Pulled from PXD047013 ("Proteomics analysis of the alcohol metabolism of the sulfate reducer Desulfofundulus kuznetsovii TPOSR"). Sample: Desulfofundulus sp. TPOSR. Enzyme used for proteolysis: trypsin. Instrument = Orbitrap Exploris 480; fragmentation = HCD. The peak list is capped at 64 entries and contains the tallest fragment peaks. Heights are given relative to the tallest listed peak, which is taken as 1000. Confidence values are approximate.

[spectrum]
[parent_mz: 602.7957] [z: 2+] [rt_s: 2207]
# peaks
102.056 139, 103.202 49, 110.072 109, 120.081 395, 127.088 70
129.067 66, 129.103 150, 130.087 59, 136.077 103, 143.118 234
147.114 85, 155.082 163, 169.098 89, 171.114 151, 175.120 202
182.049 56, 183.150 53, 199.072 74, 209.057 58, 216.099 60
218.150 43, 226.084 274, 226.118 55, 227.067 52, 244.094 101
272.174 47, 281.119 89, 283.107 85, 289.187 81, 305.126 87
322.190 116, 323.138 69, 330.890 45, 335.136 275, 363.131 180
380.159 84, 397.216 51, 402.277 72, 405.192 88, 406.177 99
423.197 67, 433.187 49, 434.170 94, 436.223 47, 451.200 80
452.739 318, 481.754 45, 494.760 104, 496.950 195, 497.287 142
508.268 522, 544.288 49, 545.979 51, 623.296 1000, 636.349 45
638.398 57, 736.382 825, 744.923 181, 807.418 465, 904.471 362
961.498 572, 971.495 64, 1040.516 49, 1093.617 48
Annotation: [(623.296, "y4"), (736.382, "y5"), (961.498, "y8"), (508.268, "y3"), (807.418, "y6"), (120.081, "Imm-F"), (904.471, "y7"), (452.739, "y7^2"), (226.084, "b2-H2O"), (175.120, "y1"), (155.082, "internal GP"), (102.056, "a1"), (322.190, "y2"), (244.094, "b2"), (169.098, "internal PA"), (283.107, "b3-H2O"), (380.159, "b4-H2O"), (451.200, "b5-H2O"), (127.088, "internal GP-CO"), (216.099, "a2"), (226.118, "internal GPA"), (227.067, "b2-NH3")]
Top hit: ENGPALDWFR - 0.99
Modified residues: none
Elemental formula: C55H77N15O16
Precursor mass error: +7.9 ppm
Backbone bonds with an ion: 8 of 9
Protein: DUF1156 domain-containing protein (GFC01_12360, A0A6N7ISJ9)
Location: 132-141